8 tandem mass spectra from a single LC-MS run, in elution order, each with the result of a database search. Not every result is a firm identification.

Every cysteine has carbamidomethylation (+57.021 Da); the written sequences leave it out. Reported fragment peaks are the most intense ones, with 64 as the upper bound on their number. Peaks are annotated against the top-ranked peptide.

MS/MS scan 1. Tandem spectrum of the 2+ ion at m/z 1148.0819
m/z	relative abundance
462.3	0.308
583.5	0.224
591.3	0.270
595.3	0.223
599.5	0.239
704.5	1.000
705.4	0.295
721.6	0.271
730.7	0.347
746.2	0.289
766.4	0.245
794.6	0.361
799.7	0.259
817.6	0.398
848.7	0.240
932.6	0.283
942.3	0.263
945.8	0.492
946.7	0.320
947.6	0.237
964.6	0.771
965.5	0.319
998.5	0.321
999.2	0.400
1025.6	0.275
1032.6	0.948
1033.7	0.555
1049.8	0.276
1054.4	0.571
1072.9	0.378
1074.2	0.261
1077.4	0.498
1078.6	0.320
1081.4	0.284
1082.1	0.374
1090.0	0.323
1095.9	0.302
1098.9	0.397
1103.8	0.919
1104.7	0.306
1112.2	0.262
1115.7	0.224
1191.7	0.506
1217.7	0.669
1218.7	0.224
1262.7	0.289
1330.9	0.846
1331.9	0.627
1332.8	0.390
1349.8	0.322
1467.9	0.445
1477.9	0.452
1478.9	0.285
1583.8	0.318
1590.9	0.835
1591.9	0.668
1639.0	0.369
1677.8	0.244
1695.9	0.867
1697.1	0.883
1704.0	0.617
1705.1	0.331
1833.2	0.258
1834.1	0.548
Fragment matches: 462.3 y(4) | 591.3 y(5) | 599.5 b(5) | 704.5 y(6) | 705.4 y(6) M+1 | 817.6 y(7) | 848.7 y(18)^2 | 932.6 y(19)-H2O^2 | 945.8 y(9) | 946.7 y(9) M+1 | 964.6 b(10) | 965.5 b(10) M+1 | 998.5 y(20)^2 | 1032.6 y(10) | 1033.7 y(10) M+1 | 1103.8 y(11) | 1104.7 y(11) M+1 | 1191.7 b(12) | 1217.7 y(12) | 1218.7 y(12) M+1 | 1262.7 b(13) | 1330.9 y(13) | 1331.9 y(13) M+1 | 1349.8 b(14) | 1467.9 y(14) | 1477.9 b(16) | 1478.9 b(16) M+1 | 1590.9 b(17) | 1591.9 b(17) M+1 | 1639.0 y(17) | 1695.9 y(18) | 1697.1 y(18) M+1 | 1704.0 b(18) | 1705.1 b(18) M+1 | 1833.2 b(19)
Interpretation: VAQNWGGGGHLNASGAIIESLDK as its M+1 isotope
Estimated probability: 99%
Alternatives: n/a
Monoisotopic mass: 2293.1451 Da

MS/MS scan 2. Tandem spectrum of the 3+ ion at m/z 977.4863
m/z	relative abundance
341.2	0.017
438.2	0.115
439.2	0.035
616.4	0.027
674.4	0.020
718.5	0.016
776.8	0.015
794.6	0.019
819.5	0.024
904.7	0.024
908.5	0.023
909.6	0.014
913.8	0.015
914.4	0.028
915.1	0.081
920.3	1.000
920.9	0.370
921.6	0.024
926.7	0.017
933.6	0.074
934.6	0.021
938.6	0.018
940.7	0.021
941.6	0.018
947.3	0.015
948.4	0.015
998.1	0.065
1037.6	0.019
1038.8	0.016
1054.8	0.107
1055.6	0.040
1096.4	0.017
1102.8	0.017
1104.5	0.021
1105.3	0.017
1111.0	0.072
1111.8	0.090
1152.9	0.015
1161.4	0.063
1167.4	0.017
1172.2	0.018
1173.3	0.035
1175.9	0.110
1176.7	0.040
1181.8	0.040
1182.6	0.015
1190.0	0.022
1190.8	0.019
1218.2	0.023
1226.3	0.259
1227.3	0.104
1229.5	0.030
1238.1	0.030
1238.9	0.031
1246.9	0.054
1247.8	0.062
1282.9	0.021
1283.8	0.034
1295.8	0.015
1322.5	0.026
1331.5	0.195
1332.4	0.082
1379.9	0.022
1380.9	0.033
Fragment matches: 438.2 y(4) | 439.2 y(4) M+1 | 819.5 y(14)^2 | 908.5 y(8) | 909.6 y(8) M+1 | 920.3 y(24)^3 | 998.1 y(17)^2 | 1054.8 y(18)^2 | 1111.0 y(19)^2 | 1175.9 y(20)^2 | 1226.3 y(21)^2 | 1238.1 b(22)-H2O^2 | 1282.9 y(22)^2 | 1331.5 y(23)^2 | 1379.9 y(24)^2
Interpretation: N[+0.9840]GPPITEIIENNSDRELENNEIPPPK
Estimated probability: 75%
Alternatives: NGPPITEIIENN[+0.9840]SDRELENNEIPPPK (10%); NGPPITEIIEN[+0.9840]NSDRELENNEIPPPK (5%)
The fragments leave the site open.

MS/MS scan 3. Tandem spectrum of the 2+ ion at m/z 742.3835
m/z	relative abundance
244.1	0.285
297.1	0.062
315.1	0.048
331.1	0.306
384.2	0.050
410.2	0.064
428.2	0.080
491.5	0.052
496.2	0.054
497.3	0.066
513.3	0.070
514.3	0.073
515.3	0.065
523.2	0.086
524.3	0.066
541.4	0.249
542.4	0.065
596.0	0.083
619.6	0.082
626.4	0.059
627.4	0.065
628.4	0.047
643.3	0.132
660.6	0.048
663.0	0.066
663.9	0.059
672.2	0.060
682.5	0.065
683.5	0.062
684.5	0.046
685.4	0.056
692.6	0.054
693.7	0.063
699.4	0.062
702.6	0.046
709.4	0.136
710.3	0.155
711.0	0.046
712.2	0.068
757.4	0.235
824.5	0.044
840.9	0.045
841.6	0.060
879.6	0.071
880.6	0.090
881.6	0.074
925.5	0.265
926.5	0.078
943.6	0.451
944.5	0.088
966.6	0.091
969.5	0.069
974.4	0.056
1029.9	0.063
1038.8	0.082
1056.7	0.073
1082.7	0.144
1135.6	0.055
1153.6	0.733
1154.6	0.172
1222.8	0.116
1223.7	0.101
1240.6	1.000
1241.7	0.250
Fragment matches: 244.1 y(2) | 297.1 b(3)-H2O | 315.1 b(3) | 331.1 y(3) | 384.2 y(4)-H2O | 410.2 b(4)-H2O | 428.2 b(4) | 497.3 y(5)-H2O | 513.3 a(5) | 515.3 y(5) | 523.2 b(5)-H2O | 541.4 b(5) | 542.4 b(5) M+1 | 643.3 y(6) | 699.4 a(6) | 709.4 b(6)-H2O | 710.3 b(6)-NH3 | 757.4 y(7) | 824.5 b(7)-NH3 | 925.5 y(8)-H2O | 926.5 y(8)-H2O M+1 | 943.6 y(8) | 944.5 y(8) M+1 | 969.5 b(8) | 1056.7 y(9) | 1082.7 b(9) | 1135.6 b(10)-H2O | 1153.6 b(10) | 1154.6 b(10) M+1 | 1240.6 b(11) | 1241.7 b(11) M+1
Interpretation: EGQLIWNQLASPQ
Estimated probability: 99%
Alternatives: n/a
Monoisotopic mass: 1482.7467 Da

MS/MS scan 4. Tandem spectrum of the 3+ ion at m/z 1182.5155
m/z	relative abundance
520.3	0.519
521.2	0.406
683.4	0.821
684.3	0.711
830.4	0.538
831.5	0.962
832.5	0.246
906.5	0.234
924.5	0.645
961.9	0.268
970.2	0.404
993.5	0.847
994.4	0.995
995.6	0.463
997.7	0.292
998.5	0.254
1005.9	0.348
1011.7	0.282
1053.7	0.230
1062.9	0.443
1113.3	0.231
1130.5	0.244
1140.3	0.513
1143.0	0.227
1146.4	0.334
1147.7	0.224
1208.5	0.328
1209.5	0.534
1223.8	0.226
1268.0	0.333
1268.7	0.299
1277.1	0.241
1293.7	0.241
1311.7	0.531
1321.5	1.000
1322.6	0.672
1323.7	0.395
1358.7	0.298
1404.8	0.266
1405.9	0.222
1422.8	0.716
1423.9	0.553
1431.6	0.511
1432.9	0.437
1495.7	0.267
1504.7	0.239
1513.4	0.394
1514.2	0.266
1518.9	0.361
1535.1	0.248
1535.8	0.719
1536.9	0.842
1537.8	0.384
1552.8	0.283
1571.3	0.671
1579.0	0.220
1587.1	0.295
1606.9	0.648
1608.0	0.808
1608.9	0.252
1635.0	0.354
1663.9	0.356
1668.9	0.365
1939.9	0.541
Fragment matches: 520.3 y(5) | 683.4 y(6) | 830.4 y(7) | 906.5 b(8)-H2O | 924.5 b(8) | 970.2 y(17)^2 | 993.5 y(8) | 997.7 b(18)^2 | 1005.9 y(18)^2 | 1011.7 b(9) | 1053.7 y(19)-H2O^2 | 1062.9 y(19)^2 | 1113.3 y(20)^2 | 1147.7 y(30)-H2O^3 | 1208.5 y(10) | 1268.0 y(22)^2 | 1277.1 b(23)^2 | 1293.7 a(11) | 1311.7 y(23)^2 | 1321.5 b(11) | 1358.7 b(24)^2 | 1404.8 b(12)-H2O | 1405.9 b(12)-H2O M+1 | 1422.8 b(12) | 1423.9 b(12) M+1 | 1504.7 b(26)-H2O^2 | 1535.8 b(13) | 1536.9 b(13) M+1 | 1552.8 y(13) | 1587.1 y(28)-H2O^2 or y(28)-NH3^2 | 1606.9 b(14) | 1608.0 b(14) M+1 | 1635.0 b(29)^2 | 1663.9 b(15) | 1939.9 y(17)
Interpretation: SHMPQETISFYTIAGSQDDN[+0.9840]NSQYFYNGAMK
Estimated probability: 50%
Alternatives: SHMPQETISFYTIAGSQDDNN[+0.9840]SQYFYNGAMK (25%); SHMPQETISFYTIAGSQDDNNSQYFYN[+0.9840]GAMK (10%); SHMPQETISFYTIAGSQDDNNSQ[+0.9840]YFYNGAMK (5%)
The fragments leave the site open.

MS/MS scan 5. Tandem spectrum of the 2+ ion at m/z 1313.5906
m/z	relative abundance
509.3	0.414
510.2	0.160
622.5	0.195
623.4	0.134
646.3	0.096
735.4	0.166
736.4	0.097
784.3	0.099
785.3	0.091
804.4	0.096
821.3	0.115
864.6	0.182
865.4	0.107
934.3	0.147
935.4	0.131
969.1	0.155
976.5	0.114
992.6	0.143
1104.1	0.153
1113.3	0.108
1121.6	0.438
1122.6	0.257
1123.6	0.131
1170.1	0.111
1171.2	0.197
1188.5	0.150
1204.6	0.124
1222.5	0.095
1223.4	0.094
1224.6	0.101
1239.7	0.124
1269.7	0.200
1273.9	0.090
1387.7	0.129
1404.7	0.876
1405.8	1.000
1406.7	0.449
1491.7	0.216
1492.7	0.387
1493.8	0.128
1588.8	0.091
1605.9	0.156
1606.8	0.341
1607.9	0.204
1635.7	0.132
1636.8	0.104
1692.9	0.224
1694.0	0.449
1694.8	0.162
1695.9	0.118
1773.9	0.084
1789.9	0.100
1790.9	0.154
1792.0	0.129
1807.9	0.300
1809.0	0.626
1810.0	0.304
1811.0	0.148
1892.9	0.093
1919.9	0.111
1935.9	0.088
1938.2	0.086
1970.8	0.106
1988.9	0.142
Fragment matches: 509.3 y(4) | 510.2 y(4) M+1 | 622.5 y(5) | 735.4 y(6) | 736.4 y(6) M+1 | 864.6 y(7) | 865.4 y(7) M+1 | 934.3 b(10) | 992.6 y(8) | 1121.6 y(9) | 1122.6 y(9) M+1 | 1222.5 b(13) | 1387.7 y(11)-NH3 | 1404.7 y(11) | 1491.7 y(12) | 1588.8 y(13)-NH3 | 1605.9 y(13) | 1692.9 y(14) | 1789.9 y(15)-H2O | 1790.9 y(15)-NH3 | 1792.0 y(15)-NH3 M+1 | 1807.9 y(15) | 1935.9 y(16)
Interpretation: NSSNSGGSQN[+0.9840]SNSPWEQEIISQFK
Estimated probability: 85%
Alternatives: NSSNSGGSQNSN[+0.9840]SPWEQEIISQFK (10%)
The fragments leave the site open.
Monoisotopic mass: 2625.1579 Da

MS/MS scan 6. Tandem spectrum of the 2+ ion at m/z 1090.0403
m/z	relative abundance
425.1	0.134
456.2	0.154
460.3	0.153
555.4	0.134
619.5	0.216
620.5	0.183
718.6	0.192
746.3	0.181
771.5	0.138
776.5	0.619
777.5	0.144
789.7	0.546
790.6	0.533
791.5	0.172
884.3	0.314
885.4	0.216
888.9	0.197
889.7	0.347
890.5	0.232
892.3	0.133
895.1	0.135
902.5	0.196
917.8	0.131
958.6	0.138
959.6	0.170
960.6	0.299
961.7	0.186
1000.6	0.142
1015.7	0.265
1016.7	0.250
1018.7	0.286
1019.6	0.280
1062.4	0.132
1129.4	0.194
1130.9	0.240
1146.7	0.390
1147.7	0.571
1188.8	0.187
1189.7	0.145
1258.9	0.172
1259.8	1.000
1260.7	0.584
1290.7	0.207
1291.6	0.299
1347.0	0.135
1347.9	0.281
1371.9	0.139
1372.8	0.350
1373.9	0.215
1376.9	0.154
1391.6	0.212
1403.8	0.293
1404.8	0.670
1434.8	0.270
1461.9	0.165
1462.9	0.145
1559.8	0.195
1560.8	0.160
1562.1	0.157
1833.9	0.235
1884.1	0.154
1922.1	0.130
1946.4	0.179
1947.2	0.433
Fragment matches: 619.5 y(6) | 718.6 y(7) | 771.5 y(8)-H2O | 789.7 y(8) | 892.3 a(9) | 902.5 b(9)-H2O | 959.6 y(10) | 1258.9 y(13) | 1290.7 b(13) | 1371.9 y(14) | 1559.8 b(16) | 1560.8 b(16) M+1
Interpretation: SGESEDTTIADLAVAVSSGQIK as its M+1 isotope
Estimated probability: 15%
Alternatives: SGESEDTTIADLAVAVSSGQ[+0.9840]IK (15%); anything else (70%)
A deamidated peptide is hard to tell from a heavier isotope of the unmodified one.

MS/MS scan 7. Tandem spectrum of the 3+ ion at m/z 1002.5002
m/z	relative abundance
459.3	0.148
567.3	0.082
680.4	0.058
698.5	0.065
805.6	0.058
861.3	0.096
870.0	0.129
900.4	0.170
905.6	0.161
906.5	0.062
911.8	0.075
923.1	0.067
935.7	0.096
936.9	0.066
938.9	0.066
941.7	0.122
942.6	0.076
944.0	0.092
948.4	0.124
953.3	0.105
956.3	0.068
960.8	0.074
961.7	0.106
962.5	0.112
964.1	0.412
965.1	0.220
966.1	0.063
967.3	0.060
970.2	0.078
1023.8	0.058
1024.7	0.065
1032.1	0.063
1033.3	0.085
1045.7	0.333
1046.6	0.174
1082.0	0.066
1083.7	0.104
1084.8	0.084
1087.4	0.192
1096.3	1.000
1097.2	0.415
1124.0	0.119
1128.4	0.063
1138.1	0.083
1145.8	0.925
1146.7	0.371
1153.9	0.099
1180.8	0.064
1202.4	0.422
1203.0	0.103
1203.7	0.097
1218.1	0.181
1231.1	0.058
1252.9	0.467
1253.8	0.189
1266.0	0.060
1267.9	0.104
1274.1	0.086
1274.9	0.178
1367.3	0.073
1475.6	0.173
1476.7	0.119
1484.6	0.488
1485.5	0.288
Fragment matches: 459.3 y(4) | 698.5 b(7)-H2O | 870.0 b(16)^2 | 900.4 y(16)^2 | 905.6 b(17)^2 | 911.8 y(25)^3 | 935.7 y(17)^2 | 941.7 y(8) | 942.6 y(8) M+1 | 964.1 y(18)^2 | 1033.3 b(20)^2 | 1045.7 y(19)^2 | 1083.7 y(10) | 1084.8 y(10) M+1 | 1096.3 y(20)^2 | 1145.8 y(21)^2 | 1153.9 b(22)^2 | 1202.4 y(22)^2 | 1252.9 y(23)^2 | 1267.9 y(12) | 1274.1 b(24)^2
Interpretation: EGSDLTLVTYGAQVHEAIAAIQQLPNTK, carrying a calcium ion in place of two protons (+37.947 Da) at an undetermined site
Estimated probability: 90%
Alternatives: n/a

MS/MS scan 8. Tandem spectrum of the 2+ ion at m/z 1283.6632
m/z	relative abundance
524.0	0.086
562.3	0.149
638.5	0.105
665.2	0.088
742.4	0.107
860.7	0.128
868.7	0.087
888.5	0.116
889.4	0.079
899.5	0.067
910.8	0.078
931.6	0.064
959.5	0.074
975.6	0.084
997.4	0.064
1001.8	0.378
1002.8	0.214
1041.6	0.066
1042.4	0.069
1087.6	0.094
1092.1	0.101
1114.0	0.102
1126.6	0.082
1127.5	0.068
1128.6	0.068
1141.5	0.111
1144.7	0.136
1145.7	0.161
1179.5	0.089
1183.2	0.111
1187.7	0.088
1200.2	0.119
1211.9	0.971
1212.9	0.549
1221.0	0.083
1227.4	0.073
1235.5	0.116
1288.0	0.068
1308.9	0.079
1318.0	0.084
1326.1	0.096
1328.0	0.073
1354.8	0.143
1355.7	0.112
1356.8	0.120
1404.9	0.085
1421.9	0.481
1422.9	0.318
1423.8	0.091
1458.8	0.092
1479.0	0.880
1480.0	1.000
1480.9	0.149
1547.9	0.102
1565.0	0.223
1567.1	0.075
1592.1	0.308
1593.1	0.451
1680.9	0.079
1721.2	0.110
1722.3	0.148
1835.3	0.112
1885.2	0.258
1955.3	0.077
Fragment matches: 562.3 y(5) | 1087.6 b(9) | 1126.6 b(10)-H2O | 1144.7 b(10) | 1308.9 y(12)-NH3 | 1326.1 y(12) | 1354.8 b(12) | 1355.7 b(12) M+1 | 1404.9 y(13)-H2O | 1422.9 y(13) | 1423.8 y(13) M+1 | 1480.0 y(14) | 1480.9 y(14) M+1 | 1547.9 b(14)-NH3 | 1565.0 b(14) | 1593.1 y(15) | 1722.3 y(16) | 1885.2 y(17)
Interpretation: FYQN[+0.9840]GAYELGPIPIIN[+0.9840]IVSEAQK
Estimated probability: 90%
Alternatives: FYQ[+0.9840]NGAYELGPIPIIN[+0.9840]IVSEAQK (5%)
The fragments leave the site open.
Monoisotopic mass: 2565.3003 Da

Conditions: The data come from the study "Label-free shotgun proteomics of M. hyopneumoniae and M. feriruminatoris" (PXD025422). The study covers Mesomycoplasma hyopneumoniae 232 and Mycoplasma feriruminatoris. Washed cell pellets lysed in urea or SDS (FASP) buffer, reduced, alkylated, digested with Lys-C then trypsin, C18 desalted; nanoLC C18 120 min gradient on LTQ-Orbitrap Velos Pro, positive DDA top-20 CID. Sample conditions: strain: 232; material: cells; medium: Hayflick medium without glucose with 0.5% sodium pyruvate; time: 48 h growth. The digest was prepared with trypsin. How were the spectra acquired? On LTQ Orbitrap Velos, using CID. Fragments were measured at unit resolution, so match them within 0.5 m/z.